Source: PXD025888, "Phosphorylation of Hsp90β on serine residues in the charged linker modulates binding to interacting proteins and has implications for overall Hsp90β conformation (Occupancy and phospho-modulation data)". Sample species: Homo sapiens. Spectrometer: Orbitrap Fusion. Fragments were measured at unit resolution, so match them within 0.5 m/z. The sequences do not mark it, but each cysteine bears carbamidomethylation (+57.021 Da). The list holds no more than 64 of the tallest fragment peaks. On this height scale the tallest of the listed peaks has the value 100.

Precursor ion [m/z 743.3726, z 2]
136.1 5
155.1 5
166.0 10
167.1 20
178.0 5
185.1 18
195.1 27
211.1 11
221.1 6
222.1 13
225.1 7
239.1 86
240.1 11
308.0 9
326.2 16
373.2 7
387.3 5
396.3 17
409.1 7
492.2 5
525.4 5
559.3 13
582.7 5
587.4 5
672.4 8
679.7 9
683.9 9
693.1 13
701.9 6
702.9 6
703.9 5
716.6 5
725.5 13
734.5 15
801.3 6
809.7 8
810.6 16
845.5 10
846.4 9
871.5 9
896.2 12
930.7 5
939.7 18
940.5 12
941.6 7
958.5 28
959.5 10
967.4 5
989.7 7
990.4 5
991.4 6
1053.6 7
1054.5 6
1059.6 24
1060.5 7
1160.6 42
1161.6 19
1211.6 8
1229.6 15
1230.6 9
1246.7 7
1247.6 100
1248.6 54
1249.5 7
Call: THSTTSQAISVGMR[Label:13C(6)15N(4)] - 99%
Calculated monoisotopic mass: 1484.7281 Da
Mass error: +1.7 ppm
Matched intensity: 64%
Cleavages seen: 10 of 13
Order not fixed by the main ion series: Q7-A8, S10-V11, G12-M13
Peak labels:
136.1 5 n/a
155.1 5 n/a
166.0 10 n/a
167.1 20 y1-H2O+
178.0 5 n/a
185.1 18 y1+
195.1 27 n/a
211.1 11 a2+
221.1 6 b2-H2O+
222.1 13 b2-NH3+
225.1 7 n/a
239.1 86 b2+
240.1 11 n/a
308.0 9 b3-H2O+
326.2 16 b3+
373.2 7 y3+
387.3 5 n/a
396.3 17 n/a
409.1 7 b4-H2O+
492.2 5 n/a
525.4 5 n/a
559.3 13 y5+
582.7 5 n/a
587.4 5 a6+
672.4 8 y6+
679.7 9 n/a
683.9 9 y13-H2O++
693.1 13 y13++
701.9 6 n/a
702.9 6 n/a
703.9 5 n/a
716.6 5 n/a
725.5 13 n/a
734.5 15 prec-H2O++
801.3 6 n/a
809.7 8 n/a
810.6 16 n/a
845.5 10 n/a
846.4 9 n/a
871.5 9 y8+
896.2 12 n/a
930.7 5 n/a
939.7 18 n/a
940.5 12 n/a
941.6 7 n/a
958.5 28 y9+
959.5 10 y9+ 13C
967.4 5 n/a
989.7 7 n/a
990.4 5 n/a
991.4 6 n/a
1053.6 7 n/a
1054.5 6 n/a
1059.6 24 y10+
1060.5 7 y10+ 13C
1160.6 42 y11+
1161.6 19 y11+ 13C
1211.6 8 n/a
1229.6 15 y12-H2O+
1230.6 9 n/a
1246.7 7 n/a
1247.6 100 y12+
1248.6 54 y12+ 13C
1249.5 7 n/a